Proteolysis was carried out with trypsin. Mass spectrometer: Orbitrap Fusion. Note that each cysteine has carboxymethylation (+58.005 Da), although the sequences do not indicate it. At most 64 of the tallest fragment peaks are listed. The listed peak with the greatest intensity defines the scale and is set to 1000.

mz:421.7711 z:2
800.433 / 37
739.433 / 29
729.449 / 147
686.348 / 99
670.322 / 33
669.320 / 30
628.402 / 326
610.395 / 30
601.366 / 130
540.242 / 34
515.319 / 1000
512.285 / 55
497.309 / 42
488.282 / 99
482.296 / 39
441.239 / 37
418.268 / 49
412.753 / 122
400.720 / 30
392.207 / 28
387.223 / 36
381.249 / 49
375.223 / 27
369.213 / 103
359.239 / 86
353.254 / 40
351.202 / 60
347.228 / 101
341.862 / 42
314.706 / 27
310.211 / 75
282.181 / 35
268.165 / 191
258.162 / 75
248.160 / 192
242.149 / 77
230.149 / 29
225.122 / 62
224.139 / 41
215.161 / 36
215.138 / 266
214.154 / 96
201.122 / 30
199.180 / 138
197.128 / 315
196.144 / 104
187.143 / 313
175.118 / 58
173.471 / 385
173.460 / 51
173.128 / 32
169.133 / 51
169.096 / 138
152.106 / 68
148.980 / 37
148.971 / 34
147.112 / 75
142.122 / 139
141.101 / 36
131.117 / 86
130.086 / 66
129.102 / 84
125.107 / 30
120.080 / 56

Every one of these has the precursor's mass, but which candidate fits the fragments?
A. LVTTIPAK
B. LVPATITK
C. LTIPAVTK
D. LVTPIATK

The answer is C. b and y ion matches: 2 for A, 6 for B, 10 for C and 3 for D.

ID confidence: 0.99
Annotation:
129.102 y1-H2O
130.086 y1-NH3
141.101 int(PA-CO)
147.112 y1
169.096 int(PA)
187.143 a2
197.128 b2-H2O
201.122 y4-NH3^2+
215.138 b2
230.149 y2-H2O
248.160 y2
258.162 y5^2+
268.165 int(PAV)
282.181 int(IPA)
310.211 b3-H2O
314.706 y6^2+
347.228 y3
369.213 int(PAVT)
381.249 int(IPAV)
418.268 y4
497.309 y5-H2O
515.319 y5
610.395 y6-H2O
628.402 y6
729.449 y7